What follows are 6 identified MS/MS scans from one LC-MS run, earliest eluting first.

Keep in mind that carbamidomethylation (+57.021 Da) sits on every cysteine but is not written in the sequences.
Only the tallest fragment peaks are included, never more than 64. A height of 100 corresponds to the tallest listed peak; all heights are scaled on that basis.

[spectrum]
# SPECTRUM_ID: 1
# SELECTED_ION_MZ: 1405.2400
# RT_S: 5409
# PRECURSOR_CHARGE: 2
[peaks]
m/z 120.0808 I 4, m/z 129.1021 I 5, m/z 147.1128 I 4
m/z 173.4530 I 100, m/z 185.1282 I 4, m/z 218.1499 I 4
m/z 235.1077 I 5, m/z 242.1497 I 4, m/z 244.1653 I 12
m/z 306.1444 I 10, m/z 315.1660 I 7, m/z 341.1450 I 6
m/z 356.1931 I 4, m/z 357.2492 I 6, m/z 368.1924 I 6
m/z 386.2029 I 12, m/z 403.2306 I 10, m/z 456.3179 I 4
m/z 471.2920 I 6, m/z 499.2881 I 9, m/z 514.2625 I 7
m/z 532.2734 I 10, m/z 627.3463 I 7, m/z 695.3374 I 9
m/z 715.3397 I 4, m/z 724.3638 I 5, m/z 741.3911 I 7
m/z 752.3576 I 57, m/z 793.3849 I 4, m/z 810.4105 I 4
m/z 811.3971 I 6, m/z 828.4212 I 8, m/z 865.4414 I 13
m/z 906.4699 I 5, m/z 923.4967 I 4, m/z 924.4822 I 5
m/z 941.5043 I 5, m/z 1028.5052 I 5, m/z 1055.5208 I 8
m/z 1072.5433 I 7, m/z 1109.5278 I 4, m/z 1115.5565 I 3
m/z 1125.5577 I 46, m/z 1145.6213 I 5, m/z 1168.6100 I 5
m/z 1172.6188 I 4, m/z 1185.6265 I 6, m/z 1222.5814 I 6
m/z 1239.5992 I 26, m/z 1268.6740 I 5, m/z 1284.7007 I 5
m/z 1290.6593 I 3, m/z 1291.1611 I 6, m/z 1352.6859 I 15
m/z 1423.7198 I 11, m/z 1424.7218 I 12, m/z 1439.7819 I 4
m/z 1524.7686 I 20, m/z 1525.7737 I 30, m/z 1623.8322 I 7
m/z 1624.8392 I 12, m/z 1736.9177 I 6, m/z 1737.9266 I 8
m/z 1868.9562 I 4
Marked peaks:
147.11  y1 +K
218.15  y2 +A
403.23  y4 +NA
532.27  y5 +E
695.34  y6 +Y
752.36  y7 +G
865.44  y8 +I
1028.51  y9 +Y
1125.56  y10 +P
1239.60  y11 +N
1352.69  y12 +L
1423.72  y13 +A
1524.77  y14 +T
1623.83  y15 +V
1736.92  y16 +L
185.13  b2 +IA
386.20  b4 +SN
499.29  b5 +L
627.35  b6 +Q
741.39  b7 +N
828.42  b8 +S
941.50  b9 +L
1072.54  b10 +M
1185.63  b11 +L
1284.70  b12 +V
129.10  y1-H2O
514.26  y5-H2O
1222.58  y11-NH3
368.19  b4-H2O
724.36  b7-NH3
810.41  b8-H2O
811.40  b8-NH3
923.50  b9-H2O
924.48  b9-NH3
1055.52  b10-NH3
1168.61  b11-NH3
244.17  a3
471.29  a5
242.15  int(LQ)
315.17  int(SNL)
356.19  int(NLQ)
1424.72  y13 13C
1525.77  y14 13C
1624.84  y15 13C
1737.93  y16 13C
Proposed sequence: IASNLQNSLMLVTALNPYIGYENAAK selected as M+1
Confidence in the match: near certain, 99%
Alternative assignments: -
Molecular formula: C125H202N32O39S
Bond coverage: 22 of 25
From protein: Fumarate hydratase class II (fumC, A0AA86ALL2)
Position in protein: 397-422
Residues whose order the peaks leave open: I1-A2, S3-N4, N23-A24

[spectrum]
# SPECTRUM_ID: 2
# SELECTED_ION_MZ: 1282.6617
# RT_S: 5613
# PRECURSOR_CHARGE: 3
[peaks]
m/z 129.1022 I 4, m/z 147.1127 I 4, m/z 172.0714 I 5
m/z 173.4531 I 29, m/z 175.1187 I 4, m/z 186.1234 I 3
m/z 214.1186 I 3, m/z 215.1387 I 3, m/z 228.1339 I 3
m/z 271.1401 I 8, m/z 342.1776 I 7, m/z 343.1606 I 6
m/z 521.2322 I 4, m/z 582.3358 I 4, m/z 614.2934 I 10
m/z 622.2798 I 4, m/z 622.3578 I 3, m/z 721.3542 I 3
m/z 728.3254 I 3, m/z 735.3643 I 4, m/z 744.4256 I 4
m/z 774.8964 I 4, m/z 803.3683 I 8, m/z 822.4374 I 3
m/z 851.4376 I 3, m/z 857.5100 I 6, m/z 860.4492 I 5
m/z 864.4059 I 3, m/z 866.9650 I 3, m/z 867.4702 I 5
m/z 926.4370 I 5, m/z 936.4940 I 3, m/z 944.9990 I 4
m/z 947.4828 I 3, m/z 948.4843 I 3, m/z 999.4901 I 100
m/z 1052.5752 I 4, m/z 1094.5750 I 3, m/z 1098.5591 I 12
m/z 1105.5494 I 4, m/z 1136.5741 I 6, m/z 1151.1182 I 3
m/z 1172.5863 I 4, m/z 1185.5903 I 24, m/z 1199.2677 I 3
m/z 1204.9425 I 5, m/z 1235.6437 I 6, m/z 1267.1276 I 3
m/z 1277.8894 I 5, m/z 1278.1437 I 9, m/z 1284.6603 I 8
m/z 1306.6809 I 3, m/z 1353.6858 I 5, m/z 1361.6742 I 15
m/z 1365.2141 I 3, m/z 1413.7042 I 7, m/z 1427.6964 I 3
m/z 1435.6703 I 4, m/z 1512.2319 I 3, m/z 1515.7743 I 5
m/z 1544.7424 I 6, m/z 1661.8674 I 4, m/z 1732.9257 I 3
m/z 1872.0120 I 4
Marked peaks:
175.12  y1 +R
803.37  y7
999.49  y9 +PV
1098.56  y10 +V
1185.59  y11 +S
1284.66  y12 +V
1413.70  y13 +E
1544.74  y14 +M
614.29  b5
926.44  b8 +PNT
1136.57  b10 +PI
1235.64  b11 +V
1306.68  b12 +A
774.90  b14(2+) +QN
1661.87  b15 +I
945.00  b18(2+) +GLG
1094.58  b21(2+) +IGE
1151.12  b22(2+) +I
822.44  b15-H2O(2+)
851.44  b16-NH3(2+)
936.49  b18-NH3(2+)
1365.21  b26-H2O(2+)
228.13  int(NI)
622.36  int(PNTPIV)
Proposed sequence: FTDHLPNTPIVAQNIGLGIGEIMEVSVPVGSSYAYR selected as M+1
Confidence in the match: very likely, 90%
Alternative assignments: -
Molecular formula: C173H270N44O53S
Bond coverage: 17 of 35
From protein: RCK C-terminal domain-containing protein (SMUL_1690, A0AA86ALR8)
Position in protein: 126-161
Residues whose order the peaks leave open: F1-L5, P6-T8, P9-I10, Q13-N14, G16-G18, I19-E21, P28-V29, G30-Y35

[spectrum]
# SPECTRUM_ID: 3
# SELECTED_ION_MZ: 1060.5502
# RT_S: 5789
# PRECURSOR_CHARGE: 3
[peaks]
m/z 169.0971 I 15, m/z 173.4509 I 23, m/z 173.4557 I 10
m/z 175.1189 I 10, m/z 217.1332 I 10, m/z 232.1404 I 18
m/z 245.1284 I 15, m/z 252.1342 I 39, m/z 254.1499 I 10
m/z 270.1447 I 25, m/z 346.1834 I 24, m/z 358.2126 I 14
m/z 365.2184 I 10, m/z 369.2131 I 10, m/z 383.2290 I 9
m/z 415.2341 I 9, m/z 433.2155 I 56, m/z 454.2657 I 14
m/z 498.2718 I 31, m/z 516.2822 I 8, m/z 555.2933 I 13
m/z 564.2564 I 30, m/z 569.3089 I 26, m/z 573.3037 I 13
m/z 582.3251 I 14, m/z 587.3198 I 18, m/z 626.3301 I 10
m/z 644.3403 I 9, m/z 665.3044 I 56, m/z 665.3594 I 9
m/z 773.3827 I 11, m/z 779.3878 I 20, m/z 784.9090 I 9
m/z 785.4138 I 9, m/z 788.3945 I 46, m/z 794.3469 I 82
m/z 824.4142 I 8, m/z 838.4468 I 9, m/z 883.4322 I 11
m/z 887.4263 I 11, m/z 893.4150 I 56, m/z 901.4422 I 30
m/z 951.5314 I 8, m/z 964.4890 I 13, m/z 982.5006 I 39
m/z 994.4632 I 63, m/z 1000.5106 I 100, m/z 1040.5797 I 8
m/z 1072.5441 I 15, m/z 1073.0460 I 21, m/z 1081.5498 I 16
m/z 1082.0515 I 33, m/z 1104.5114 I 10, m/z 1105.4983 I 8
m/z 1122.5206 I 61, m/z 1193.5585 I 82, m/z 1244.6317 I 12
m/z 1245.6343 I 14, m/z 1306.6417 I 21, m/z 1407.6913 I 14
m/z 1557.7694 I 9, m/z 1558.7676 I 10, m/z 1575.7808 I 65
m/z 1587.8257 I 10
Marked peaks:
175.12  y1 +R
232.14  y2 +G
346.18  y3 +N
433.22  y4 +S
564.26  y5 +M
665.30  y6 +T
794.35  y7 +E
893.42  y8 +V
994.46  y9 +T
1122.52  y10 +Q
1193.56  y11 +A
1306.64  y12 +L
1407.69  y13 +T
1575.78  y15 +PA
788.39  y15(2+)
573.30  b5
644.34  b6 +A
773.38  b7 +E
901.44  b8 +Q
1000.51  b9 +V
1104.51  y10-H2O
1105.50  y10-NH3
1557.77  y15-H2O
1558.77  y15-NH3
779.39  y15-H2O(2+)
369.21  b4-H2O
555.29  b5-H2O
626.33  b6-H2O
883.43  b8-H2O
982.50  b9-H2O
169.10  int(AP)
252.13  int(TAP-H2O)
270.14  int(TAP)
383.23  int(PATL)
454.27  int(PATLA)
582.33  int(PATLAQ)
Proposed sequence: LATTWAEQVP(+15.99)FLGTAPATLAQTVETMSNGR selected as M+2
Confidence in the match: very likely, 90%
Alternative assignments: -
Molecular formula: C139H221N37O46S
Bond coverage: 19 of 29
From protein: Periplasmic monocarboxylate binding protein of TRAP transport system (SMUL_1915, A0AA86E018)
Position in protein: 31-60
Residues whose order the peaks leave open: L1-W5, P10-A15, P16-A17

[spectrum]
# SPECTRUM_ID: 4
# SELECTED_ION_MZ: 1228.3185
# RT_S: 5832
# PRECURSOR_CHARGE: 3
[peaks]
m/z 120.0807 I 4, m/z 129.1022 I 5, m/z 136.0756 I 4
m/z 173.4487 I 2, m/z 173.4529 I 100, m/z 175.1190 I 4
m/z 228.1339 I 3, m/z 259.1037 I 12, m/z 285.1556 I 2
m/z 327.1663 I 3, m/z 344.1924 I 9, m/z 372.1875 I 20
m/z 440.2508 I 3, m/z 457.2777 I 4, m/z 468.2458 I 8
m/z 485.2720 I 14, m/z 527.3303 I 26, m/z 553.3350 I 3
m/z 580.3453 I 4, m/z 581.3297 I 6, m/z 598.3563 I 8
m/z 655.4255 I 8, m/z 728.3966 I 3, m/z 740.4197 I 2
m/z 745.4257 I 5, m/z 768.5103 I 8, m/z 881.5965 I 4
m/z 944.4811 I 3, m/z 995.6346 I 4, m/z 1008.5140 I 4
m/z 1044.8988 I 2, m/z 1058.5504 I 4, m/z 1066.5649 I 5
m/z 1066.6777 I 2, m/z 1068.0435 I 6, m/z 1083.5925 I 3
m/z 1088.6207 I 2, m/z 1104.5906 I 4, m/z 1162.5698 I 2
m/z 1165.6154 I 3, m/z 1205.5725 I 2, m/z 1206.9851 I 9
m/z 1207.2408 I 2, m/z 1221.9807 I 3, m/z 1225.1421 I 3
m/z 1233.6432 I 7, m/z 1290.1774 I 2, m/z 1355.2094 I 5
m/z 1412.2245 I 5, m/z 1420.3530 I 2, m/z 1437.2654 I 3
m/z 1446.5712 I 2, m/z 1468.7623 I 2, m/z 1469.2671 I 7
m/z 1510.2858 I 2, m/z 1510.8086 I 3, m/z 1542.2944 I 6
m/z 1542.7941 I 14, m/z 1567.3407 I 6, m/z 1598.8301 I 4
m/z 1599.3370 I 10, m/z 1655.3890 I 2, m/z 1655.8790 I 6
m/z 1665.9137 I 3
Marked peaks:
175.12  y1 +R
527.33  y5
655.43  y6 +K
768.51  y7 +L
881.60  y8 +I
995.63  y9 +N
1066.68  y10 +A
944.48  y19(2+)
1008.51  y21(2+) +GA
1233.64  y25(2+)
1290.18  y26(2+) +I
1412.22  y28(2+) +DE
1468.76  y29(2+) +I
1542.29  y30(2+) +F
1598.83  y31(2+) +L
1655.39  y32(2+) +I
259.10  b3 +SGN
372.19  b4 +I
485.27  b5 +I
598.36  b6 +L
745.43  b7 +F
1665.91  b15
468.25  b5-NH3
580.35  b6-H2O
581.33  b6-NH3
728.40  b7-NH3
344.19  a4
457.28  a5
1221.98  p-NH3(3+)
228.13  int(NI)
285.16  int(GNI)
120.08  immonium F
1469.27  y29(2+) 13C
1542.79  y30(2+) 13C
1599.34  y31(2+) 13C
1655.88  y32(2+) 13C
Proposed sequence: SGNIILFIDEIHTIVGAGASEGSM(+15.99)DAANILKPALAR selected as M+2
Confidence in the match: very likely, 90%
Alternative assignments: -
Molecular formula: C161H266N44O52S
Bond coverage: 17 of 35
From protein: Chaperone protein ClpB (clpB, A0AA86AP25)
Position in protein: 270-305
Residues whose order the peaks leave open: S1-N3, D9-E10, H12-V15, G16-A17, G18-A26, P32-A35

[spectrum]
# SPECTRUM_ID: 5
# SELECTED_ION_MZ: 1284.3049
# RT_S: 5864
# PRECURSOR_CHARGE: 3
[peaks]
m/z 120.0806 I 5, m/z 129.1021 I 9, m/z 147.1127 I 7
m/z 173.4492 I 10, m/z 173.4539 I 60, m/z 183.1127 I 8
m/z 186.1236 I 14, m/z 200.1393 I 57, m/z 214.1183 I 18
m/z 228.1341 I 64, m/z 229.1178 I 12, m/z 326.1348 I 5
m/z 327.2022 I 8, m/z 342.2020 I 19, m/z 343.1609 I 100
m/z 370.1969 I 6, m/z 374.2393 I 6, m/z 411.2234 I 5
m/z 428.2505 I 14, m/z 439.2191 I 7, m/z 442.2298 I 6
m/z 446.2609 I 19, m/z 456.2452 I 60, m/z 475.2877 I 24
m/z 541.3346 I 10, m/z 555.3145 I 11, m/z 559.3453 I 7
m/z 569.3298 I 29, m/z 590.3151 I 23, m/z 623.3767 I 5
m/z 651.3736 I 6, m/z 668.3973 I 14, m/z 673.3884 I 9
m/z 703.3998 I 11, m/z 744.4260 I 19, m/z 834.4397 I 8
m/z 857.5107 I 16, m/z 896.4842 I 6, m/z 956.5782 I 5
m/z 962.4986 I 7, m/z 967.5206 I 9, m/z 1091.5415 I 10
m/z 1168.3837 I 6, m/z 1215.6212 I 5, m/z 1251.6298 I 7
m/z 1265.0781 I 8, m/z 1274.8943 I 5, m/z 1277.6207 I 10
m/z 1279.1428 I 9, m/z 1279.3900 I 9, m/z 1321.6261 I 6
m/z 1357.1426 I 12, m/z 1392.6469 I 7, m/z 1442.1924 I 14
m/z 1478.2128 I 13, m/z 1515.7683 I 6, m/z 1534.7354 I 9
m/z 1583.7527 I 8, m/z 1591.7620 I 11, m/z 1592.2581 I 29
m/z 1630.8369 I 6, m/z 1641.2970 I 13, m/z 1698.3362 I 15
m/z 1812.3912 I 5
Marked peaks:
147.11  y1 +K
374.24  y3 +NI
475.29  y4 +T
590.32  y5 +D
703.40  y6 +I
834.44  y7 +M
962.50  y8 +Q
1091.54  y9 +E
1277.62  y10 +W
1392.65  y11 +D
1265.08  y22(2+)
1321.63  y23(2+) +L
1357.14  y24(2+) +A
1442.19  y26(2+) +GL
1534.74  y28(2+) +NA
1591.76  y29(2+) +N
1641.30  y30(2+) +V
228.13  b2 +NI
343.16  b3 +D
456.25  b4 +I
569.33  b5 +L
668.40  b6 +V
896.48  b8 +NN
967.52  b9 +A
129.10  y1-H2O
326.13  b3-NH3
439.22  b4-NH3
651.37  b6-NH3
200.14  a2
428.25  a4
541.33  a5
186.12  int(VN-CO)
214.12  int(VN)
229.12  int(ID)
327.20  int(LVN)
342.20  int(IDI)
1592.26  y29(2+) 13C
Proposed sequence: NIDILVNNAGLALGLEHANEASLDDWEQMIDTNIK selected as M+1
Confidence in the match: near certain, 99%
Alternative assignments: -
Molecular formula: C166H265N45O58S
Bond coverage: 21 of 34
From protein: Short-chain dehydrogenase/reductase subgroup 5 family protein (SMUL_0460, A0AA86ALL1)
Position in protein: 77-111
Residues whose order the peaks leave open: N1-I2, G10-L11, G14-D24, N33-I34

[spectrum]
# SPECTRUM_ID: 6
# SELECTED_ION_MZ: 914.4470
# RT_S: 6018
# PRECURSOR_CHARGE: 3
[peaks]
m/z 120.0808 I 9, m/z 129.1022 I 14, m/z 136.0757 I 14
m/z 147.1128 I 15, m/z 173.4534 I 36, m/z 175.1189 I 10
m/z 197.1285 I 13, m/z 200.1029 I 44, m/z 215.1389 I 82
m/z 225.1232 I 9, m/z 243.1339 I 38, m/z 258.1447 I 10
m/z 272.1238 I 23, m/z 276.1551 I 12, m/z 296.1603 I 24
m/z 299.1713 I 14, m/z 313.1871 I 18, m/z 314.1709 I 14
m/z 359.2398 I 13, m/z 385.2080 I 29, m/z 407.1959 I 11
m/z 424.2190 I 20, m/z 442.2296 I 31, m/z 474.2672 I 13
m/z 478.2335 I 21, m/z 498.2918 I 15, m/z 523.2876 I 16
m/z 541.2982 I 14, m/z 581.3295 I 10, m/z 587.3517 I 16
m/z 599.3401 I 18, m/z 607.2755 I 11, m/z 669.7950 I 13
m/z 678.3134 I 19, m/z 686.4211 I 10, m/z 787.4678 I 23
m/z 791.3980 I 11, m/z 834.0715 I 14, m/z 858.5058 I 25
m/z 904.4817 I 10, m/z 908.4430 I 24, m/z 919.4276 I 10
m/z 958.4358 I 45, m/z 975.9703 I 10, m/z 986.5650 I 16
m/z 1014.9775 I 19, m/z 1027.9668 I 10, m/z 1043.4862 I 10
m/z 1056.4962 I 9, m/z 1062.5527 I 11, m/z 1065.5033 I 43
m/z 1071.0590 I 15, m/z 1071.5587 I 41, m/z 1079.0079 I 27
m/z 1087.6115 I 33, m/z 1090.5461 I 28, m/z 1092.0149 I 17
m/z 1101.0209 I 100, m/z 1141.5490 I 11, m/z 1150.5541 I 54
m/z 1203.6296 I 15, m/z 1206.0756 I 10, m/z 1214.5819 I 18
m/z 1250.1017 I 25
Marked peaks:
147.11  y1 +K
276.16  y2 +E
407.20  y3 +M
478.23  y4 +A
607.28  y5 +E
678.31  y6 +A
791.40  y7 +I
904.48  y8 +L
1090.55  y10 +GE
1203.63  y11 +I
958.44  y18(2+)
1014.98  y19(2+) +I
1065.50  y20(2+) +T
1101.02  y21(2+) +A
1150.55  y22(2+) +V
1214.58  y23(2+) +Q
1250.10  y24(2+) +A
243.13  b2 +EI
314.17  b3 +A
442.23  b4 +Q
541.30  b5 +V
129.10  y1-H2O
258.14  y2-H2O
1056.50  y20-H2O(2+)
1092.01  y21-H2O(2+)
1141.55  y22-H2O(2+)
1206.08  y23-NH3(2+)
225.12  b2-H2O
296.16  b3-H2O
424.22  b4-H2O
523.29  b5-H2O
215.14  a2
908.44  p-H2O(3+)
200.10  int(AQ)
272.12  int(AEA)
299.17  int(AQV)
313.19  int(IAQ)
385.21  int(IAEA)
Proposed sequence: EIAQVATISANSDTVIGELIAEAMEK + a calcium ion in place of two protons (+37.947 Da) (site open)
Confidence in the match: very likely, 90%
Alternative assignments: -
From protein: Chaperonin GroEL (groL, A0AA86AMM9)
Position in protein: 142-167

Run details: Organisms in this study: Sulfurospirillum multivorans and Sulfurospirillum cavolei NBRC 109482. Cells lysed by bead mill; crude extract run briefly into SDS gel, band excised, reduced, alkylated, trypsin digested, ZipTip desalted; nano-LC C18 90 min gradient, Orbitrap Fusion DDA with HCD. The sample: material: cells; extract: crude extract, short SDS gel cleanup. Cleavage enzyme: trypsin. Mass spectrometer Orbitrap Fusion, fragmentation HCD.